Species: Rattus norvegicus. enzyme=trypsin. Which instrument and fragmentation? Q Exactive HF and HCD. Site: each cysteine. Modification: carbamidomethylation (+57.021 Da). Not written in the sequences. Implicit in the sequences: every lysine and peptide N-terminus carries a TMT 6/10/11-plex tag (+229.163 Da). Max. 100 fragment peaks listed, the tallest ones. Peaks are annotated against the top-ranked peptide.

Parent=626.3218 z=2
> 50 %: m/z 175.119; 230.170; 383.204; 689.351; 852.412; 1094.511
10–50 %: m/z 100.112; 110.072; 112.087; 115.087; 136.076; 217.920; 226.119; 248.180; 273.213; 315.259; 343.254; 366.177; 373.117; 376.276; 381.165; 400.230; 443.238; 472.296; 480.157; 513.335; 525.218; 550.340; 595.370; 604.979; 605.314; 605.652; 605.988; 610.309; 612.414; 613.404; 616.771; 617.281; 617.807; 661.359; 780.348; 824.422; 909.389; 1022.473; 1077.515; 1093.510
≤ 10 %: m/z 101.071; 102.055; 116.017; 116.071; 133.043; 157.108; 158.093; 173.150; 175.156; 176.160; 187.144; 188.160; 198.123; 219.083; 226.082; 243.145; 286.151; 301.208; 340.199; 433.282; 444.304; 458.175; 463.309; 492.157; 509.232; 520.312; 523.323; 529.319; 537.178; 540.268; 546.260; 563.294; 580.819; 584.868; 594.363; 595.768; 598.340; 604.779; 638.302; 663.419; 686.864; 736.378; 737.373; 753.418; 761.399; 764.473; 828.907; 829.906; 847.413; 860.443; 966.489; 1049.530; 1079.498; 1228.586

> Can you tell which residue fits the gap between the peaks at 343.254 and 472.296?
Peak-to-peak difference 129.042; matches glutamate (E), residue mass 129.043.

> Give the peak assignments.
101.071 = imm(Q), 102.055 = imm(E), 112.087 = imm(R-NH3), 133.043 = imm(C(cam)), 136.076 = imm(Y), 157.108 = y1-H2O, 158.093 = y1-NH3, 175.119 = y1, 230.170 = tag ion, 286.151 = y2-NH3, 315.259 = a1, 343.254 = b1, 383.204 = y3-NH3, 400.230 = y3, 444.304 = a2, 472.296 = b2, 529.319 = b3, 563.294 = y4, 617.807 = prec-NH3++, 661.359 = a4, 689.351 = b4, 780.348 = y6, 824.422 = a5, 852.412 = b5, 909.389 = y7, 1049.530 = a7, 1077.515 = b7

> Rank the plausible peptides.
{"LEGCYPQR": "very high, 99%"}

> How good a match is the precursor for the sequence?
Computed m/z 626.3213, giving +0.8 ppm error.

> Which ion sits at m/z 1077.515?
That's b7 at m/z 1077.515, in other words the first 7 residues (LEGCYPQ), charge 1+.

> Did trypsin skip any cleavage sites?
No missed cleavages.

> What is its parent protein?
Tetraspanin (Tspan6, A0A8I6A7Q5), residues 180 to 187.